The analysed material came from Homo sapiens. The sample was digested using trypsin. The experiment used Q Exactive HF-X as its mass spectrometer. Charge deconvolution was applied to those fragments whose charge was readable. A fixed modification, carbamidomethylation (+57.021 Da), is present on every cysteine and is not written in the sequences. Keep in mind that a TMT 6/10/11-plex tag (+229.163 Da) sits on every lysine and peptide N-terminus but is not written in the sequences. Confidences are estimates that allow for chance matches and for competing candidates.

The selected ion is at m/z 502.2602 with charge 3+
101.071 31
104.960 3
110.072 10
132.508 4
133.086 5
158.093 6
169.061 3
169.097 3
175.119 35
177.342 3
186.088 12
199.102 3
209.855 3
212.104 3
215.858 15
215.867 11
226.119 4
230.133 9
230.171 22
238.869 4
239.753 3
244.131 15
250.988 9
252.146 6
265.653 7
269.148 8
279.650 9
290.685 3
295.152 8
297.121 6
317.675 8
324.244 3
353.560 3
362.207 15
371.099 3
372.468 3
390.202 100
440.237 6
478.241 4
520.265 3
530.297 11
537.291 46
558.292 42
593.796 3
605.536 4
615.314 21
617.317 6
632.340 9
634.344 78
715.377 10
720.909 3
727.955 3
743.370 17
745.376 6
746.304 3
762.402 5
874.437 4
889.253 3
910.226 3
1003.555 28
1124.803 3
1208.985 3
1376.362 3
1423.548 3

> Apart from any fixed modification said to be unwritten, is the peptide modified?
Modifications to report: none.

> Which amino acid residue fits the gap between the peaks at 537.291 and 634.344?
The interval measures 97.053 and matches proline (P), residue mass 97.053.

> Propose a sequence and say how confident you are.
CPAGQQPPQHR
Match confidence: 99%
Also possible: none

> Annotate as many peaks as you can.
175.12 -> y1, 440.24 -> y3, 537.29 -> y4, 269.15 -> y4^2, 634.34 -> y5, 317.68 -> y5^2, 762.40 -> y6, 390.20 -> b1, 558.29 -> b3, 615.31 -> b4, 743.37 -> b5, 158.09 -> y1-NH3, 295.15 -> y2-NH3, 520.27 -> y4-NH3, 617.32 -> y5-NH3, 745.38 -> y6-NH3, 362.21 -> a1, 530.30 -> a3, 715.38 -> a5, 169.10 -> internal-PA, 186.09 -> internal-GQ, 226.12 -> internal-QP, 101.07 -> Q immonium, 110.07 -> H immonium, 230.17 -> whole tag

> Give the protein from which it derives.
Neurabin-2 (PPP1R9B, Q96SB3), residues 272 to 282.

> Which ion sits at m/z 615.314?
Assignment for m/z 615.314: b4, i.e. the first 4 residues (CPAG), charge 1+.